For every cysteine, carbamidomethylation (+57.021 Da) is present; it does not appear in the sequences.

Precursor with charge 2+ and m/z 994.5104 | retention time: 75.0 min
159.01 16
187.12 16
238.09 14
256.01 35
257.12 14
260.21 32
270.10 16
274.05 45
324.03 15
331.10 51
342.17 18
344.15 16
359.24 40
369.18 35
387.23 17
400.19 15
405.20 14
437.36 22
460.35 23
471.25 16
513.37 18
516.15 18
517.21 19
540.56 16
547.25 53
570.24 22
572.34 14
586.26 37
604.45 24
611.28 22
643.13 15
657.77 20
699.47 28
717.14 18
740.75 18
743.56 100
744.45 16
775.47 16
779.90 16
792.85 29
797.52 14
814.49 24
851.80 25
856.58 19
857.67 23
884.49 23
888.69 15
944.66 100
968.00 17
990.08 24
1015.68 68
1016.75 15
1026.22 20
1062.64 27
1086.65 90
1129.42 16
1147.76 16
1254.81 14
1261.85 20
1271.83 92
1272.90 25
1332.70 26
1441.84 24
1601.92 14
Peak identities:
* 159.01 = a2
* 187.12 = b2
* 256.01 = b3-18
* 260.21 = y2
* 274.05 = b3
* 359.24 = y3
* 369.18 = b4-18
* 387.23 = b4
* 460.35 = y4
* 547.25 = b5 or y5
* 586.26 = b6-18
* 604.45 = b6
* 699.47 = b7-18
* 717.14 = b7
* 743.56 = y7
* 744.45 = y7 isotope
* 857.67 = y8
* 884.49 = b9-18
* 944.66 = y9
* 1015.68 = y10
* 1016.75 = y10 isotope
* 1086.65 = y11
* 1271.83 = y13
* 1272.90 = y13 isotope
* 1441.84 = y15 or b15
* 1601.92 = y16
Call: DASICGLGQAASNPVSTVIK
Probability: 0.99
Chemical formula: C83H142N24O30S; Backbone bonds with an ion: 13 of 19; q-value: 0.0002; Neutral mass: 1987.006 Da; Residues the ladder does not order: D1-A2, C5-G6, G8-Q9, P14-S16, I19-K20

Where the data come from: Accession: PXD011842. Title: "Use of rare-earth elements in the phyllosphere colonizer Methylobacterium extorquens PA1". Sample origin: Methylorubrum extorquens PA1. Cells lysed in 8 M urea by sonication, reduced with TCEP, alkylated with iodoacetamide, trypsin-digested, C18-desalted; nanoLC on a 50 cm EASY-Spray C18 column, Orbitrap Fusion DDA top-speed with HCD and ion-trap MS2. Recorded for this sample: strain: PA1; material: bacterial cells. Digestion of the proteins employed trypsin. Fragmentation was carried out by HCD, with Orbitrap Fusion as the instrument. Fragment m/z values are accurate only to about 0.5.